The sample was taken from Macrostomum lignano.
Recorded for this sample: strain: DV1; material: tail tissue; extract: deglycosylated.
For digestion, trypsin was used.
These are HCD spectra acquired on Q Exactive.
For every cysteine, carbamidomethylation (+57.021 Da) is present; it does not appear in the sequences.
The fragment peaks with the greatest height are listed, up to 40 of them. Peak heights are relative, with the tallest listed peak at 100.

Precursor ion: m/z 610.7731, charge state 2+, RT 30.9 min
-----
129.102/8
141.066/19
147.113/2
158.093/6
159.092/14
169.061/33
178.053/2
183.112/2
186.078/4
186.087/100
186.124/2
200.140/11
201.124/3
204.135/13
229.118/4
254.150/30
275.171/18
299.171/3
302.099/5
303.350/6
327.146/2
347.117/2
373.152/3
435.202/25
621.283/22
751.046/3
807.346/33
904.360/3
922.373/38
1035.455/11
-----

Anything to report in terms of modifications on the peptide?
Modifications to report: none.

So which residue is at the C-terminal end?
K, that is, lysine.

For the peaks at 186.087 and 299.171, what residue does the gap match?
The observed gap, 113.084, agrees with the residue mass of leucine or isoleucine (L/I), 113.084.

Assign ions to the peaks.
- y1-18, 129.102
- y1, 147.113
- a2, 158.093
- W immonium, 159.092
- b2-17, 169.061
- b2, 186.087
- y2-18, 186.124
- internal ID-28, 201.124
- y2, 204.135
- internal ID, 229.118
- y3, 275.171
- b3, 299.171
- internal DGE, 302.099
- internal WC, 347.117
- internal GEW, 373.152
- y4, 435.202
- y5, 621.283
- y7, 807.346
- y8-18, 904.360
- y8, 922.373
- y9, 1035.455

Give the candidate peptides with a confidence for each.
1. ANIDGEWCAGK, 99%

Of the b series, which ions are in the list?
b2 and b3.